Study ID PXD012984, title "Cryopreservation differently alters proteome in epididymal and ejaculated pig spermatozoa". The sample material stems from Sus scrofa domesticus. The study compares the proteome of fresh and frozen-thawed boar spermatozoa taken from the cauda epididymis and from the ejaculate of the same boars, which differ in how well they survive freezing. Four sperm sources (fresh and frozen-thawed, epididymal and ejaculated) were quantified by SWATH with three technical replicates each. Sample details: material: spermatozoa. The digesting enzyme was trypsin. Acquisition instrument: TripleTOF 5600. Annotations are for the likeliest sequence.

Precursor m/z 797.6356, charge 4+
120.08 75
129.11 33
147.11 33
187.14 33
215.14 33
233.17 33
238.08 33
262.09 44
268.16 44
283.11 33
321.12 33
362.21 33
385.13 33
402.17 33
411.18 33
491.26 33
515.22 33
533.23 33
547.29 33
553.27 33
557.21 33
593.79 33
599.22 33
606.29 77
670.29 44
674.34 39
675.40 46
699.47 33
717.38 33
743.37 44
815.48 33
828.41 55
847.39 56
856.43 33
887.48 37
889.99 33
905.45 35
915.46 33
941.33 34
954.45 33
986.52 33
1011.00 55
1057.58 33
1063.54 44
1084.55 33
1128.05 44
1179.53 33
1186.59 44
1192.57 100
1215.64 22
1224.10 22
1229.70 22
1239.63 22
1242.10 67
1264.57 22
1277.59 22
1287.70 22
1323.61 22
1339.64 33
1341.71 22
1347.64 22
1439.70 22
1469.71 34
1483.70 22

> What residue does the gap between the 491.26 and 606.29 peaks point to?
Peak-to-peak difference 115.03; matches aspartate (D), residue mass 115.03.

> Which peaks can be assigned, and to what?
imm. F 120.08, y1 147.11, FLT internal 362.21, C(+57.02)IH internal 411.18, y4 491.26, b5 533.23, y10^2 593.79, y5 606.29, y18^3 674.34, y22^3 828.41, y15^2 847.39, y7 856.43, y17^2 954.45, y18^2 1011.00, y19^2 1084.55, y20^2 1128.05, y21^2 1192.57, y22^2 1242.10, y13 1469.71

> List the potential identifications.
M(+15.99)NGTLTAVESFLTLHSGPEGLC(+57.02)IHDGTWK
Match probability: 99%
Alternative assignments: -

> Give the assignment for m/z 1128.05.
What appears at m/z 1128.05 is y20^2, namely the last 20 residues (SFLTLHSGPEGLCIHDGTWK), charge 2+.